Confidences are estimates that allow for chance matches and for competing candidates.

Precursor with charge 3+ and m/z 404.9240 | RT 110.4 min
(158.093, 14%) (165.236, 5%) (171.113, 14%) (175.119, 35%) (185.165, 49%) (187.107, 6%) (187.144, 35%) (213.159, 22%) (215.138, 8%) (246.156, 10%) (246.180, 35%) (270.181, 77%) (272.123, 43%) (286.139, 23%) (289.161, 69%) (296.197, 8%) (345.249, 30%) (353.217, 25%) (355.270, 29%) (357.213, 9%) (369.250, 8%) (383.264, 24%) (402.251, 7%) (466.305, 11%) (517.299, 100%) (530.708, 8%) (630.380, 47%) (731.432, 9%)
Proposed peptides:
- LVGLVTLGDVVK 0.99
Modifications: none; Formula: C56H101N13O16; Theoretical neutral mass: 1211.7489 Da; Mass error: +1.0 ppm; Intensity explained: 74%; Backbone bonds with an ion: 8 of 11; Protein: CBS domain protein (SPO2201, Q5LRC8); Position in protein: 113-124
Identified fragments:
171.113	internal-GL
185.165	a2
187.144	internal-TL-CO
213.159	b2
215.138	internal-TL
246.180	y2
270.181	b3
272.123	internal-GDV
286.139	internal-LGD
345.249	y3
355.270	a4
357.213	y7-H2O(2+)
369.250	internal-VGLV
383.264	b4
517.299	y5
630.380	y6
731.432	y7

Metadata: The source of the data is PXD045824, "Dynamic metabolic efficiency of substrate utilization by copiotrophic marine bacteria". The study covers Alteromonas macleodii and Ruegeria pomeroyi DSS-3. Experimental condition: strain: DSS-3; material: cells; medium: acetate. The digesting enzyme was trypsin. Which instrument? Orbitrap Fusion.